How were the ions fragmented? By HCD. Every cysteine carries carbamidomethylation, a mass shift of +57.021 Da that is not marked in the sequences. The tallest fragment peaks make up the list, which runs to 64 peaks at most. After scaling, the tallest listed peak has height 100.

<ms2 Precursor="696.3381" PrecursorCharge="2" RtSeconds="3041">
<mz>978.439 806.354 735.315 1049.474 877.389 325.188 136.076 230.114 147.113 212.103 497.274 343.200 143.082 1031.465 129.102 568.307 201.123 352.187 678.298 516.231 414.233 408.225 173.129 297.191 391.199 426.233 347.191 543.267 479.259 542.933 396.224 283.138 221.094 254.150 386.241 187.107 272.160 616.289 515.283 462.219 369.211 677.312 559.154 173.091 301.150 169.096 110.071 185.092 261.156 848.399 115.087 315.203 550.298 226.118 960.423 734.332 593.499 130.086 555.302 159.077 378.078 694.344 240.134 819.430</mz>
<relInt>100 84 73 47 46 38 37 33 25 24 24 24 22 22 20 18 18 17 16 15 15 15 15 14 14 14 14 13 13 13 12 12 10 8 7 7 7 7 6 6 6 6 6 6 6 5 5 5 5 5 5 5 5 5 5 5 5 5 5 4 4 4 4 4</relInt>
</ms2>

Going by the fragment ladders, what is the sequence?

The neutral mass calculated from the precursor m/z 696.3381 and charge 2+ is 1390.662 Da.

y series read C-terminus first; origin at water plus a proton (19.018):
y1 147.113: +128.095 = K
y3 347.191: +200.078 = a mass that would fit A + E
y4 462.219: +115.028 = D
y6 678.298: +216.079 = a mass that would fit D + T, or E + S
y7 735.315: +57.017 = G
y8 806.354: +71.039 = A
y9 877.389: +71.035 = A
y10 978.439: +101.050 = T
y11 1049.474: +71.035 = A
Difference between MH+ and the last y ion: 342.19 = a mass that would fit R + W

The b ions, taken from the N-terminus, build up from a proton (1.007):
b2 143.082: +142.075 = tentatively A + A
b3 230.114: +87.032 = S
b4 343.200: +113.086 = L/I
b5 414.233: +71.033 = A
b6 515.283: +101.050 = T

Combined: [142.075]SLATAAG[216.079]D[200.078]K. These steps give only the mass of each gap. Any L could be I.

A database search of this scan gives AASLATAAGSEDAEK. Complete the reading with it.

Gap 142.075 -> AA (142.074)
Gap 216.079 -> SE (216.075)
Gap 200.078 -> AE (200.080)
Total: 1390.658 Da calculated, 1390.662 Da from the precursor.

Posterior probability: 0.99
Ion assignments: 115.09 [a2], 129.10 [y1-18], 130.09 [y1-17], 143.08 [b2], 147.11 [y1], 159.08 [int AS], 173.09 [int AT], 173.13 [int SL-28], 201.12 [int SL], 212.10 [b3-18], 230.11 [b3], 254.15 [int ASL-18], 272.16 [int ASL], 301.15 [int TAAG], 315.20 [a4], 325.19 [b4-18], 343.20 [b4], 347.19 [y3], 386.24 [a5], 396.22 [b5-18], 414.23 [b5], 462.22 [y4], 497.27 [b6-18], 515.28 [b6], 516.23 [y11-18^2], 568.31 [b7-18], 616.29 [y13-18^2], 678.30 [y6], 735.32 [y7], 806.35 [y8], 877.39 [y9], 960.42 [y10-18], 978.44 [y10], 1031.47 [y11-18], 1049.47 [y11]